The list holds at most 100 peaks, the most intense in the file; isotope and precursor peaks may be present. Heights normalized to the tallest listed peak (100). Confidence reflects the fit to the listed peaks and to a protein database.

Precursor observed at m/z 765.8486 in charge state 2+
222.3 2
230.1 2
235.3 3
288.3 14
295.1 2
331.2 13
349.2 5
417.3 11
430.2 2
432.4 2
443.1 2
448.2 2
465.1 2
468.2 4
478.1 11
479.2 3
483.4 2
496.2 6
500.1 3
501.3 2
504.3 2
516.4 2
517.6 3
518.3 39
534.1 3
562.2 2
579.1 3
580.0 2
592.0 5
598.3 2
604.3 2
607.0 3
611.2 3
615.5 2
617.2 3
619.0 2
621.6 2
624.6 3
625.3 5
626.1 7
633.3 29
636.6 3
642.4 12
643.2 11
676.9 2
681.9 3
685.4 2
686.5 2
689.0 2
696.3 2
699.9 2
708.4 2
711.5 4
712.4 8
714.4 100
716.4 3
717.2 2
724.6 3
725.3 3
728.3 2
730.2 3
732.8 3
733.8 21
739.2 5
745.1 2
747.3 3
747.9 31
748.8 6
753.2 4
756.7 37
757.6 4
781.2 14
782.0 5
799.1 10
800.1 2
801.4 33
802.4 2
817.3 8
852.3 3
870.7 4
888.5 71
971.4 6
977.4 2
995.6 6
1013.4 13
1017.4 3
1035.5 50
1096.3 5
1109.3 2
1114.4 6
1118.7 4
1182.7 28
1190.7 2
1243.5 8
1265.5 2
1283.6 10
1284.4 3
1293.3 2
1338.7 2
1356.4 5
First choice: C[+57.0215]STFM[+15.9949]SSPVTELR 0.99
PTMs: carbamidomethylation on C1 and oxidation on M5
Calculated monoisotopic mass: 1529.6854 Da
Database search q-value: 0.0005
Protein: Oxygen-dependent coproporphyrinogen-III oxidase, mitochondrial (Cpox, P36552)
Protein positions: 116-128
Taxon: Mus musculus
Stretches of unproven order: C1-S2, P8-V9, L12-R13
Peaks accounted for: b2-H2O at 230.1 | y2 at 288.3 | b3 at 349.2 | y3 at 417.3 | a4 at 468.2 | b4-H2O at 478.1 | b4-H2O M+1 at 479.2 | b4 at 496.2 | y4 at 518.3 | b5-H2O at 625.3 | y11-H2O^2 at 633.3 | y11^2 at 642.4 | b5 at 643.2 | y6-H2O at 696.3 | b6-H2O at 712.4 | y6 at 714.4 | b6 at 730.2 | precursor-H2O^2 at 756.7 | b7-H2O at 799.1 | b7-H2O M+1 at 800.1 | y7 at 801.4 | y7 M+1 at 802.4 | b7 at 817.3 | y8 at 888.5 | b9 at 1013.4 | y9-H2O at 1017.4 | y9 at 1035.5 | b10 at 1114.4 | y10 at 1182.7 | b11 at 1243.5 | y11-H2O at 1265.5 | y11 at 1283.6 | y11 M+1 at 1284.4

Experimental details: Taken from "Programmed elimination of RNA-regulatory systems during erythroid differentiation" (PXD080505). The study's record names Homo sapiens and Mus musculus. Sorted reticulocytes lysed in urea, reduced/alkylated, chloroform-methanol precipitated, Trypsin/LysC digested, TMT labeled, pooled, basic pH reversed-phase fractionated (12 fractions), nanoLC on Accucore C18, Orbitrap Lumos/Ascend with FAIMS in SPS-MS3 mode. Experimental condition: material: sorted blood reticulocytes; method: TMT multiplexed, SPS-MS3 with FAIMS; fraction: BPRP fraction 05. Protease: trypsin. Fragmentation = CID. MS2 resolution: low (0.5 m/z tolerance).